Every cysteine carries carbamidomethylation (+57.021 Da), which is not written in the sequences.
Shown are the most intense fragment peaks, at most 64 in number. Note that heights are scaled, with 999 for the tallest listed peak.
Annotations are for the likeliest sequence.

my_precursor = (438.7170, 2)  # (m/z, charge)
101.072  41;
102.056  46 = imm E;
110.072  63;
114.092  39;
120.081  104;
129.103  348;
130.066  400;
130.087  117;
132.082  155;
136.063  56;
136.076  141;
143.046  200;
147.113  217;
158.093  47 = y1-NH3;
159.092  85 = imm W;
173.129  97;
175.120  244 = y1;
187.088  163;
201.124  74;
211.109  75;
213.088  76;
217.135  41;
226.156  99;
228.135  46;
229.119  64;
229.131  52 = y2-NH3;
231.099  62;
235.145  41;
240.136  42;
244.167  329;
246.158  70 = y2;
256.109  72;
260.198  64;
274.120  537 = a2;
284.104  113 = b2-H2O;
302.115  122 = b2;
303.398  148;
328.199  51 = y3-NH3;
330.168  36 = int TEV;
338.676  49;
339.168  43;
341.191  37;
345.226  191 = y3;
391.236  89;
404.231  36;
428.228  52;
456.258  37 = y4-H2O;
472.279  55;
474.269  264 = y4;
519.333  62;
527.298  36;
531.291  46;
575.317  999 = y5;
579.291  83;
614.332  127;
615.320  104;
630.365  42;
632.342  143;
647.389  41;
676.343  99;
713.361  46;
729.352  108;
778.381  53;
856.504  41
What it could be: {"DWTEVAR": 0.99}
Monoisotopic mass: 875.4137 Da
Error: +6.5 ppm
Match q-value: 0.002
Protein match: Probable enoyl-CoA hydratase, mitochondrial (Echs1, Q7JR58)
Taxon: Drosophila melanogaster
Neutral mass: 875.419 Da

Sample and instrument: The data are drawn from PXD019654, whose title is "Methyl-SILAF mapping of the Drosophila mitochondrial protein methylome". Biological source: Drosophila melanogaster. The protease here was trypsin. Fragmented using HCD.